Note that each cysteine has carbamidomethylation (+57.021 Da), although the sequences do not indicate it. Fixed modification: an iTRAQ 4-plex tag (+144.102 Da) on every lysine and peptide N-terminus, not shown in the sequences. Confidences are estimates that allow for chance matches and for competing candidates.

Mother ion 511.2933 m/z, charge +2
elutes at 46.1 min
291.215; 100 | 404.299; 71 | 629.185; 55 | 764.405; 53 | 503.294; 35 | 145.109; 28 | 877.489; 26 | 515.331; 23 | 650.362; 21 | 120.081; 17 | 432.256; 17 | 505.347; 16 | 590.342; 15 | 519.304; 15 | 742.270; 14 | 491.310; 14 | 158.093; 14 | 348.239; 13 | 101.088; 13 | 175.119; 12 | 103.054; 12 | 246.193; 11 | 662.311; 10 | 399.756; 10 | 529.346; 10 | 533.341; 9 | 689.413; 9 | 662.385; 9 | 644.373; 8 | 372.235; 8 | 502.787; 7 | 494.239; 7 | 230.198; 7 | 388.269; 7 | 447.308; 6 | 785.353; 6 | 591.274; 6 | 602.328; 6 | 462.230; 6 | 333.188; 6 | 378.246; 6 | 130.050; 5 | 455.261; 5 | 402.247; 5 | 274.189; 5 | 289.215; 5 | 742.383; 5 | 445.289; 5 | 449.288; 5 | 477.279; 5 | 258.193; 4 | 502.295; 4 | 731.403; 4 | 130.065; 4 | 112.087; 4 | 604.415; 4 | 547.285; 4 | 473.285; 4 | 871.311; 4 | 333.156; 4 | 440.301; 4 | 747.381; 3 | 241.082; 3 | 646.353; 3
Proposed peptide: LNFAVASR
Confidence: 90%
Chemical formula: C43[13C]3H76N13[15N]O12; Precursor mass error: -11.5 ppm; Bond coverage: 6 of 7; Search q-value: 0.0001
Explained peaks: {"y1+": 175.119, "y3+": 333.188, "y4+": 432.256, "y5+": 503.294, "y6+": 650.362, "y7+": 764.405, "b1+": 258.193, "b2+": 372.235, "b3+": 519.304, "b4+": 590.342, "b5+": 689.413, "y1-NH3+": 158.093, "y7-NH3+": 747.381, "a1+": 230.198, "a3+": 491.310, "prec-H2O++": 502.295, "prec-NH3++": 502.787, "internal NFA": 333.156, "immonium R-NH3": 112.087, "immonium F": 120.081, "cleaved tag": 145.109}

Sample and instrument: Species sampled: Homo sapiens. Conditions of this sample: material: brain vessel tissue; groups in itraq mix: control and three intracranial aneurysm subgroups (pooled). Proteins were cut into peptides with trypsin. The spectra come from LTQ Orbitrap, and fragmentation was by HCD.